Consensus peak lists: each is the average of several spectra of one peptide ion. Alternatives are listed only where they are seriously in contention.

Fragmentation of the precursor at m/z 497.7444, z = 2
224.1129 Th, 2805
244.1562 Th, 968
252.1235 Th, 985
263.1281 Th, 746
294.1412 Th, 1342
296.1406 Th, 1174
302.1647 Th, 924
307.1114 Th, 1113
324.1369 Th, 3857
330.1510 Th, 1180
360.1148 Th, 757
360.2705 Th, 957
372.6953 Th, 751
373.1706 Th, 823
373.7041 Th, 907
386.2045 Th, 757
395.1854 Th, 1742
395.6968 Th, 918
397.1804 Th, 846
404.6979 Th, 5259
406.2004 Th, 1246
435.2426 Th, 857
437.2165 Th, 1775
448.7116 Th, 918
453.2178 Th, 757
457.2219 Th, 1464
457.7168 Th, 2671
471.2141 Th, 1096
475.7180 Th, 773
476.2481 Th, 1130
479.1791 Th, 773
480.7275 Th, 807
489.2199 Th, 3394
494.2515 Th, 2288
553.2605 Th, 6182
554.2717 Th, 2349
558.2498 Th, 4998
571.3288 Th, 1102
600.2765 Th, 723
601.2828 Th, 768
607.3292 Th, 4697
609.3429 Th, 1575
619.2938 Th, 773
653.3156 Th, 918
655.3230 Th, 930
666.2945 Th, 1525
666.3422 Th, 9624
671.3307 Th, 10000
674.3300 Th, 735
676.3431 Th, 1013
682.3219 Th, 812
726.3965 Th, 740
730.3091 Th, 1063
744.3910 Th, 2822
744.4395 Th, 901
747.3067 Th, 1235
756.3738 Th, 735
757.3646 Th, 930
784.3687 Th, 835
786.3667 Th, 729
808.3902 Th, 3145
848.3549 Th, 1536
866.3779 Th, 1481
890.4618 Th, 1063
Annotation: 395.1854 -> y3 +M[Oxidation]TK, 558.2498 -> y4 +Y, 671.3307 -> y5 +I, 808.3902 -> y6 +H, 404.6979 -> y6²⁺, 324.1369 -> b2 +WH, 437.2165 -> b3 +I, 600.2765 -> b4 +Y, 747.3067 -> b5 +M[Oxidation], 848.3549 -> b6 +T, 494.2515 -> y4-CH4SO, 607.3292 -> y5-CH4SO, 653.3156 -> y5-H2O, 744.3910 -> y6-CH4SO, 372.6953 -> y6-CH4SO²⁺, 395.6968 -> y6-H2O²⁺, 784.3687 -> b6-CH4SO, 296.1406 -> a2, 489.2199 -> prec-NH3²⁺
Top hit: WHIYM[Oxidation]TK
Match probability: 99%
Not ruled out: -
Formula: C47H67N11O11S; Share of listed intensity explained: 45%; Bonds covered: 6 of 6; Order taken from the database: none

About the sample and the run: The specimen is from Zea mays. Which fragmentation method? CID.